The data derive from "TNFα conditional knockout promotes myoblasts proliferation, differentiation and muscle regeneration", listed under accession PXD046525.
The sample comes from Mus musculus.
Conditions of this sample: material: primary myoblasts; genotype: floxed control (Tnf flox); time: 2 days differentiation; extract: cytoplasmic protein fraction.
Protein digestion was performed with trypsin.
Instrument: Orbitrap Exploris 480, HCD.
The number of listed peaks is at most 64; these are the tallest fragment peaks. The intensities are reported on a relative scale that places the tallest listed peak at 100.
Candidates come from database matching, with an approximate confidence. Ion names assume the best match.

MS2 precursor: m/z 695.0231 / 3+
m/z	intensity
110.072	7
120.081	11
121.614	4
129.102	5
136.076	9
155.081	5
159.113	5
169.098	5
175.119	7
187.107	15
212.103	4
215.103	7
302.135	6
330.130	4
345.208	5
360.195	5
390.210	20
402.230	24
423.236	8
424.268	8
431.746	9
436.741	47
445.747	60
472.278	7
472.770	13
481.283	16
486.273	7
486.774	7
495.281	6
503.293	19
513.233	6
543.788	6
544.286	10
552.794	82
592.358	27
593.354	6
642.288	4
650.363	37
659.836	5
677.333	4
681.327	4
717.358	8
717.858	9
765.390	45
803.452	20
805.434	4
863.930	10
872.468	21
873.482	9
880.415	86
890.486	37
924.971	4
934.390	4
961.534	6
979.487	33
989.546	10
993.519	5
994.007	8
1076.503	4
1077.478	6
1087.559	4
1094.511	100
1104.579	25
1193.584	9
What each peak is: y1 = 175.119, y3 = 390.210, y4 = 503.293, y5 = 650.363, y6 = 765.390, y7 = 880.415, y8 = 979.487, y9 = 1094.511, y10 = 1193.584, b2 = 155.081, b4 = 424.268, b6 = 592.358, b7++ = 345.208, b8 = 803.452, b8++ = 402.230, b9 = 890.486, b9++ = 445.747, b10 = 989.546, b10++ = 495.281, b11 = 1104.579, b11++ = 552.794, b13++ = 659.836, b14++ = 717.358, y4-NH3 = 486.273, y9-H2O = 1076.503, y9-NH3 = 1077.478, b9-H2O = 872.468, b9-H2O++ = 436.741, b11-NH3 = 1087.559, b11-H2O++ = 543.788, b11-NH3++ = 544.286, SV-CO internal = 159.113, PA internal = 169.098, SV internal = 187.107, PN internal = 212.103, VD internal = 215.103, SVD internal = 302.135, DVD internal = 330.130, PNSVD internal = 513.233, imm. F = 120.081, b14++ isotope = 717.858
ID: PGLRPAPNSVDVDDFINTR, probability 99%
Molecular formula: C90H143N27O30
Monoisotopic mass: 2082.0494 Da
Precursor mass error: -0.9 ppm
Intensity explained: 84%
Bonds covered: 14 of 18
Source protein: Cadherin-11 (Cdh11, P55288)
Residues: 706-724
Protein's organism: Mus musculus
Stretches of unproven order: P1-G2, L3-R4, P5-A6, N17-T18